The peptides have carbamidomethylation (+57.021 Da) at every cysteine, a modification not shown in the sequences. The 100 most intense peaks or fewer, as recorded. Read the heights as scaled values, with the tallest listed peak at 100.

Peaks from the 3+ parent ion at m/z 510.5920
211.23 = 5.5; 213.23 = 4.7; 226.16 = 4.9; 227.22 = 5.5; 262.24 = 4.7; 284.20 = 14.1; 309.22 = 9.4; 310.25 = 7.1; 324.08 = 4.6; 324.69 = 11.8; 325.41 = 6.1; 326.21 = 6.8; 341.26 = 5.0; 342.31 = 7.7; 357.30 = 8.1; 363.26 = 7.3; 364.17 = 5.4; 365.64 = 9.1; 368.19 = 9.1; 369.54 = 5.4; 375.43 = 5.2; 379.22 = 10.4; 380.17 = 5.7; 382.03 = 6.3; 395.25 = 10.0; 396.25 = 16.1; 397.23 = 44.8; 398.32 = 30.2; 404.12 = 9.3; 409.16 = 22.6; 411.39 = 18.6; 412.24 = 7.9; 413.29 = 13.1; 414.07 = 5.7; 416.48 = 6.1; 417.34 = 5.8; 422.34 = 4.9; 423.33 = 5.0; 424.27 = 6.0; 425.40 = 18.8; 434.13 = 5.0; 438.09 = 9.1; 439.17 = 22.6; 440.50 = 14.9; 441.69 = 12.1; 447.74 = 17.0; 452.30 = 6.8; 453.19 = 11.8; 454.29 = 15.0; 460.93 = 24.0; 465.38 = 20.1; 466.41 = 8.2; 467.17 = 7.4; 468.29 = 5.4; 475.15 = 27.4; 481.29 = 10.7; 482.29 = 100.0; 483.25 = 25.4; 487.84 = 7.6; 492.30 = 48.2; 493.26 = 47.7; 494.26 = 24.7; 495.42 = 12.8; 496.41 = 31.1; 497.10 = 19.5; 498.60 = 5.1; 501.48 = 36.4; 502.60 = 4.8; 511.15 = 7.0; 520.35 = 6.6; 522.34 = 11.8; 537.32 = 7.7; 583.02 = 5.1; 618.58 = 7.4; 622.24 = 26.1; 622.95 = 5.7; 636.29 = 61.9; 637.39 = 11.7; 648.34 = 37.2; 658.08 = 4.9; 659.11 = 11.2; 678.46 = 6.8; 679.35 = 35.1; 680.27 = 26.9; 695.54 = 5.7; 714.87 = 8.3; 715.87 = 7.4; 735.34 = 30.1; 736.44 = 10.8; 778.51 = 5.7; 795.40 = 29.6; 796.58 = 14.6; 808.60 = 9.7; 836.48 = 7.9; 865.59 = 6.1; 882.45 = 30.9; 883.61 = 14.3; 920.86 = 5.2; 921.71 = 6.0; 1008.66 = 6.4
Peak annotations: y3 (409.16); y4 (522.34); y5 (636.29); y6 (735.34); y6(2+) (368.19); y7 (882.45); y10(2+) (622.95); b5 (520.35); b6 (648.34); b6(2+) (324.69); b7 (795.40); b8(2+) (447.74); y5 M+1 (637.39); y6 M+1 (736.44); b7 M+1 (796.58); y7 M+1 (883.61)
Sequence: VDAAYQFVNLFDK, near certain, 99%
Molecular formula: C72H104N16O21
Calculated monoisotopic mass: 1528.7562 Da
Precursor error: -1.3 ppm
Intensity explained: 22%
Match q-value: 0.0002
Protein: Outer membrane protein P1 (MXAN_7040, Q1CWS0)
Position in protein: 359-371
Taxon: Myxococcus xanthus
Observed mass: 1528.754 Da
Order taken from the database: V1-A3, A4-Y5, F11-K13

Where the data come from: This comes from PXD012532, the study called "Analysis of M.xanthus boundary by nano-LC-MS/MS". The sample analysed here came from Myxococcus xanthus DK 1622. Sample conditions: strain: DK1622; material: colony cells from interaction zone; medium: CTT agar (1.5%); pairing: wild type with wild type (non-boundary); genotype: wild type. Digestion enzyme: trypsin. The instrument in this experiment was LTQ Orbitrap Velos; ions were fragmented by CID. Expect fragment mass errors of up to 0.5 m/z.